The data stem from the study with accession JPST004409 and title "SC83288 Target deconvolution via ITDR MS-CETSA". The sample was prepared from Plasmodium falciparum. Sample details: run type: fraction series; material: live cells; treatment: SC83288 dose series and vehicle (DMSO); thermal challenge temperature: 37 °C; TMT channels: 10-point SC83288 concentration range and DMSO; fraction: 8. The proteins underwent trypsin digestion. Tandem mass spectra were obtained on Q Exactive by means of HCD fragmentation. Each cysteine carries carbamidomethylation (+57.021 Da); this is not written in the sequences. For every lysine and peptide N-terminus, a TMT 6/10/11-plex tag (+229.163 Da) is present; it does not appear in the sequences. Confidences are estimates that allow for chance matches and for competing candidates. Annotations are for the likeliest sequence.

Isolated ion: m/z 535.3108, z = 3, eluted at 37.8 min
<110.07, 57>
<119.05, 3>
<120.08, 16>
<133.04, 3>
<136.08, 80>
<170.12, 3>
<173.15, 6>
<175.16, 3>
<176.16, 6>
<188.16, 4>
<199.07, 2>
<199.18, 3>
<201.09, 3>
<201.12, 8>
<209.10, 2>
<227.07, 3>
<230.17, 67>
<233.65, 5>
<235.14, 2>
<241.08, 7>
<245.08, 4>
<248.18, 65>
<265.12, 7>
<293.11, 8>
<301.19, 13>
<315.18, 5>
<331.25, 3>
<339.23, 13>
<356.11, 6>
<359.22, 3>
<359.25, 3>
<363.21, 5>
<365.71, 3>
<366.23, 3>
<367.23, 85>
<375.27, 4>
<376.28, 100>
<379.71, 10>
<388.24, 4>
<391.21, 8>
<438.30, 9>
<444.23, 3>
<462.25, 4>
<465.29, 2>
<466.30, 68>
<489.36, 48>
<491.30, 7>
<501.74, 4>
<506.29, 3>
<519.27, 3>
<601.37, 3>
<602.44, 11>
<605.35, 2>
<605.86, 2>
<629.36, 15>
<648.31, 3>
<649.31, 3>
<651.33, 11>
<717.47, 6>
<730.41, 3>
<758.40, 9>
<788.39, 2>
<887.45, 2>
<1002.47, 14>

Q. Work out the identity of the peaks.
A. 376.28 y1, 489.36 y2, 602.44 y3, 717.47 y4, 367.23 b1, 466.30 b2, 233.65 b2^2, 629.36 b3, 315.18 b3^2, 758.40 b4, 379.71 b4^2, 887.45 b5, 444.23 b5^2, 1002.47 b6, 501.74 b6^2, 359.25 y1-NH3, 339.23 a1, 438.30 a2, 601.37 a3, 730.41 a4, 227.07 ED-H2O internal, 245.08 ED internal, 265.12 YE-CO internal, 293.11 YE internal, 110.07 immonium H, 136.08 immonium Y, 230.17 whole tag

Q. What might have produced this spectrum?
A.
1. HVYEEDLIK (secure)

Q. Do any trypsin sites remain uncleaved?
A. None were missed.

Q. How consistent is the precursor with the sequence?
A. With a calculated m/z of 535.3080, the error comes to +5.1 ppm.

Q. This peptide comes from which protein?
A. ubiquitinyl hydrolase 1 (PF3D7_1226800, Q8I5F0), residues 90 to 98.